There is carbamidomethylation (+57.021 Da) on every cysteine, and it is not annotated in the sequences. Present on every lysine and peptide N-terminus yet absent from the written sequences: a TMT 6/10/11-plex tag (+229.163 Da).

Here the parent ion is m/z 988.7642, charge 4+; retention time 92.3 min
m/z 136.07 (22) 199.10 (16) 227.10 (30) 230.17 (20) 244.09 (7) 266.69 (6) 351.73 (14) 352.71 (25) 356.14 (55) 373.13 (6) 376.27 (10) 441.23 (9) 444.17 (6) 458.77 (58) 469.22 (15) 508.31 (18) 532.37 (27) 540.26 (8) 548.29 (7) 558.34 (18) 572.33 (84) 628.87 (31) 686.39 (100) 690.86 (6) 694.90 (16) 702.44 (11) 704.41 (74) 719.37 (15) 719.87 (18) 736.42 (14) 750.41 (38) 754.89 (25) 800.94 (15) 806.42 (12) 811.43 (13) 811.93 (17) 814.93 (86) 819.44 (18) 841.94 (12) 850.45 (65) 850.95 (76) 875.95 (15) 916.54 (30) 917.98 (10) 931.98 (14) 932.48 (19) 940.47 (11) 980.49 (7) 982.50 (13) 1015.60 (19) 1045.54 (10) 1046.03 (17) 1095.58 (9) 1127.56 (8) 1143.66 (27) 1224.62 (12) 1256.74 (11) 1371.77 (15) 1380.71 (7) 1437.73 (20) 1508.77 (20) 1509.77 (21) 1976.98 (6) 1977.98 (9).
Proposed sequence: KDVDVQIDQEAYLPEEIAGGVEIYN[Deamidated]GDRK (99%)
Modified residues: deamidation on N25; Chemical formula: C166[13C]12H282N39[15N]3O58; Theoretical neutral mass: 3951.0722 Da; Error: -11.2 ppm; Protein's organism: Mus musculus; Observed mass: 3951.028 Da; Order not shown by the fragments: K1-D2, V3-D4, G20-V21, G26-D27
Annotation: {"376.27": "y1", "532.37": "y2", "266.69": "y2++", "704.41": "y4", "352.71": "y4++", "819.44": "y5", "982.50": "y6", "1095.58": "y7", "548.29": "y7++", "1224.62": "y8", "1380.71": "y10", "690.86": "y10++", "1437.73": "y11", "719.37": "y11++", "1508.77": "y12", "754.89": "y12++", "811.43": "y13++", "875.95": "y14++", "940.47": "y15++", "1976.98": "y16", "1045.54": "y17++", "702.44": "b2", "351.73": "b2++", "916.54": "b4", "458.77": "b4++", "1015.60": "b5", "508.31": "b5++", "1143.66": "b6", "572.33": "b6++", "1256.74": "b7", "628.87": "b7++", "1371.77": "b8", "686.39": "b8++", "750.41": "b9++", "814.93": "b10++", "850.45": "b11++", "931.98": "b12++", "806.42": "b10-NH3++", "841.94": "b11-NH3++", "199.10": "int. PE-CO", "227.10": "int. PE", "244.09": "int. DQ", "356.14": "int. PEE", "373.13": "int. DQE", "444.17": "int. DQEA", "469.22": "int. LPEE", "540.26": "int. PEEIA", "136.07": "immonium Y", "230.17": "tag ion", "719.87": "y11++ M+1", "811.93": "y13++ M+1", "850.95": "b11++ M+1", "932.48": "b12++ M+1", "1046.03": "y17++ M+1", "1509.77": "y12 M+1", "1977.98": "y16 M+1"}

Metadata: Derived from Mus musculus. The sample: run type: fraction series; material: striatum; mixed conditions: vehicle + L-dopa and sitagliptin + L-dopa; fraction: fraction 11. Enzyme: trypsin. MS/MS on Orbitrap Exploris 240, fragmentation by HCD.